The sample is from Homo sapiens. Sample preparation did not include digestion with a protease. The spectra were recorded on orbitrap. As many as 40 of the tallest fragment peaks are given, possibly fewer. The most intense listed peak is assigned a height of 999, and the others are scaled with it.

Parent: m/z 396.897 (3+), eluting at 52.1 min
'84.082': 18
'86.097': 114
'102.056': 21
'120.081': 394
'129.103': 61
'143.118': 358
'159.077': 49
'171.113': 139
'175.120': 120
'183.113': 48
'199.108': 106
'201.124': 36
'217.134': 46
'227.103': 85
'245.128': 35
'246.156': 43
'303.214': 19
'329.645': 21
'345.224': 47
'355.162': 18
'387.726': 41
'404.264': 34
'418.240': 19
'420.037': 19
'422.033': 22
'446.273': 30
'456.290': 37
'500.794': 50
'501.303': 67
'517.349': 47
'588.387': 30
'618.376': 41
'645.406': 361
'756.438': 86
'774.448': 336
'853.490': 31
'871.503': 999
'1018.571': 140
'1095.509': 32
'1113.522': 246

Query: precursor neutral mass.
1187.669 Da, which is the difference m/z − 1.00728 multiplied by 3.

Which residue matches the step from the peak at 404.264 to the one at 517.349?
Delta = 113.085; match: leucine or isoleucine (L/I) (residue mass 113.084).

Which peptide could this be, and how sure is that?
* AVFPEGALTKR - 99%

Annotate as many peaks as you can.
175.120: y1; 303.214: y2; 404.264: y3; 517.349: y4; 588.387: y5; 645.406: y6; 774.448: y7; 387.726: y7(2+); 871.503: y8; 1018.571: y9; 171.113: b2; 756.438: y7-H2O; 853.490: y8-H2O; 143.118: a2; 199.108: int PE-CO; 217.134: int FP-CO; 227.103: int PE; 245.128: int FP; 355.162: int PEGA; 84.082: K-NH3 immonium; 86.097: L/I immonium; 102.056: E immonium; 120.081: F immonium

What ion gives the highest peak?
The peak at m/z 871.503 comes from y8, that is, the last 8 residues (PEGALTKR), charge 1+.

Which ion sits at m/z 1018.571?
Peak at m/z 1018.571, assigned y9: the last 9 residues (FPEGALTKR), charge 1+.

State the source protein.
Ankyrin-2 (ANK2, Q01484), residues 1181 to 1191.